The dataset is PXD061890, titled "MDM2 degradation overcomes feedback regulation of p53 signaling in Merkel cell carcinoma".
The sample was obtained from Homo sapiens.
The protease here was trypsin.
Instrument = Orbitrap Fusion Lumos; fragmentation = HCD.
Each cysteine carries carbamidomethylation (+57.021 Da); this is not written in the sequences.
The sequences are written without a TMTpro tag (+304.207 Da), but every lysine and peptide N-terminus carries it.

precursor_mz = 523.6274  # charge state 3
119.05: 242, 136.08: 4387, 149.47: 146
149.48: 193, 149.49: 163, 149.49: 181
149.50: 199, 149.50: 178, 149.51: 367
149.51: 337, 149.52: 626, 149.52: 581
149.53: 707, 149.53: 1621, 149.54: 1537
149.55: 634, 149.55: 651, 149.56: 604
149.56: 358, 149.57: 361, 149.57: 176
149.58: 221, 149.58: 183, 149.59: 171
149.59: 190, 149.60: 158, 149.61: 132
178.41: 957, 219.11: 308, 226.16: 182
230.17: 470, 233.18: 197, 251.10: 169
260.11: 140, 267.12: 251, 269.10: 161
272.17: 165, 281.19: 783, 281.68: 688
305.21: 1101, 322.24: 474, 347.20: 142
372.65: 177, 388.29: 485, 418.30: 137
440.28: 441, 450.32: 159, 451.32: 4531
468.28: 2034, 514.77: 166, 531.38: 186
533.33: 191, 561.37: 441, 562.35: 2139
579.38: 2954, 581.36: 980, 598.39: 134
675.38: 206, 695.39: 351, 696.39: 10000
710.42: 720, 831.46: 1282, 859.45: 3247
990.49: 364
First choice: YLDYMQK (0.99)
Formula: C60[13C]14H115N11[15N]4O19S
Monoisotopic mass: 1567.8565 Da
Taxon: Homo sapiens
Precursor neutral mass: 1567.860 Da
Interpreted peaks:
119.05: 242 (unassigned), 136.08: 4387 (immonium Y), 149.47: 146 (unassigned)
149.48: 193 (unassigned), 149.49: 163 (unassigned), 149.49: 181 (unassigned)
149.50: 199 (unassigned), 149.50: 178 (unassigned), 149.51: 367 (unassigned)
149.51: 337 (unassigned), 149.52: 626 (unassigned), 149.52: 581 (unassigned)
149.53: 707 (unassigned), 149.53: 1621 (unassigned), 149.54: 1537 (unassigned)
149.55: 634 (unassigned), 149.55: 651 (unassigned), 149.56: 604 (unassigned)
149.56: 358 (unassigned), 149.57: 361 (unassigned), 149.57: 176 (unassigned)
149.58: 221 (unassigned), 149.58: 183 (unassigned), 149.59: 171 (unassigned)
149.59: 190 (unassigned), 149.60: 158 (unassigned), 149.61: 132 (unassigned)
178.41: 957 (unassigned), 219.11: 308 (unassigned), 226.16: 182 (y1 2+)
230.17: 470 (unassigned), 233.18: 197 (unassigned), 251.10: 169 (unassigned)
260.11: 140 (int. MQ), 267.12: 251 (unassigned), 269.10: 161 (unassigned)
272.17: 165 (unassigned), 281.19: 783 (unassigned), 281.68: 688 (y2-NH3 2+)
305.21: 1101 (cleaved tag), 322.24: 474 (unassigned), 347.20: 142 (y3-NH3 2+)
372.65: 177 (unassigned), 388.29: 485 (unassigned), 418.30: 137 (unassigned)
440.28: 441 (a1), 450.32: 159 (unassigned), 451.32: 4531 (y1)
468.28: 2034 (b1), 514.77: 166 (unassigned), 531.38: 186 (unassigned)
533.33: 191 (unassigned), 561.37: 441 (y2-H2O), 562.35: 2139 (y2-NH3)
579.38: 2954 (y2), 581.36: 980 (b2), 598.39: 134 (unassigned)
675.38: 206 (unassigned), 695.39: 351 (unassigned), 696.39: 10000 (b3)
710.42: 720 (y3), 831.46: 1282 (a4), 859.45: 3247 (b4)
990.49: 364 (b5)